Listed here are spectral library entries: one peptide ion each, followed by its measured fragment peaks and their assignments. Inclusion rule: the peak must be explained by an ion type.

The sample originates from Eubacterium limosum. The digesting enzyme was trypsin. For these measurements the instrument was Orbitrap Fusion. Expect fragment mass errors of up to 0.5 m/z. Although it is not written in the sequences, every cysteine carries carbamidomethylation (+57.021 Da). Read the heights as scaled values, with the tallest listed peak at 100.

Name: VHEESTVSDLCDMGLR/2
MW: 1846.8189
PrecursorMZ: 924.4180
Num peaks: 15
476.3 20 y4
782.5 38 b7
851.5 18 b8-H2O
864.5 25 y7
875.1 25 y15++
915.1 39 parent-H2O++
979.6 26 y8
1066.5 100 y9
1067.4 23 y9 13C
1165.7 29 y10
1353.7 33 y12
1482.7 19 y13
1593.8 18 y14-H2O
1611.8 56 y14
1612.8 18 y14 13C
Reliability: 99%